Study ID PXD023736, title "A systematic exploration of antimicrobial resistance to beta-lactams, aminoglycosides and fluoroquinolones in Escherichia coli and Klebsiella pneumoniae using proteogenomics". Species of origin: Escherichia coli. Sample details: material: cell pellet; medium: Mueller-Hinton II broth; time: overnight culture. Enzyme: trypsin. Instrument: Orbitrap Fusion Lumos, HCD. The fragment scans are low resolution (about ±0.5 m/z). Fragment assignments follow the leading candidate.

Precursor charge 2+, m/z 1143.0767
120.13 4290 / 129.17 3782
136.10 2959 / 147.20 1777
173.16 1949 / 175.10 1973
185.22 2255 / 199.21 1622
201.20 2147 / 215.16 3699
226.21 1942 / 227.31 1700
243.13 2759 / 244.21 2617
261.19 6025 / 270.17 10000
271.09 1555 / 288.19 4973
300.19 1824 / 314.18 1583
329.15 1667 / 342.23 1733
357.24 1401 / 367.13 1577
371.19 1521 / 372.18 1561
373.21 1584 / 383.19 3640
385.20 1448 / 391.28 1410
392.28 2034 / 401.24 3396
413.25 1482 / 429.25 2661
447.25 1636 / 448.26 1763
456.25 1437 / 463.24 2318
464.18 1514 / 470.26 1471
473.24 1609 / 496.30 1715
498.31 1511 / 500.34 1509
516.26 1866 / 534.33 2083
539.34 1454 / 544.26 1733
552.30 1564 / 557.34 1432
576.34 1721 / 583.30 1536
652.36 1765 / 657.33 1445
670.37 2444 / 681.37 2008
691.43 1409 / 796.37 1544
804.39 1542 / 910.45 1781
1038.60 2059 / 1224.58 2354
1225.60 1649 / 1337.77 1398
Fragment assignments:
- 120.13: imm. F
- 129.17: y1-H2O
- 147.20: y1 or a2
- 175.10: b2
- 243.13: y2-H2O
- 261.19: y2
- 270.17: b3-H2O
- 288.19: b3
- 373.21: a4
- 383.19: b4-H2O
- 392.28: y3
- 401.24: b4
- 463.24: y4
- 498.31: b5-H2O
- 516.26: b5
- 534.33: y5
- 670.37: b7-H2O
- 681.37: y6
- 796.37: y7
- 910.45: y8
- 1038.60: y9
- 1224.58: y11
- 1225.60: y11 iso1
- 1337.77: y12
Interpretation: SSILDATIFLADKNDFAAMNK (99%)
PTMs: none; Matched intensity: 50%; Source protein: RutC family protein YoaB (yoaB, P0AEB7); Organism: Escherichia coli; Precursor neutral mass: 2284.139 Da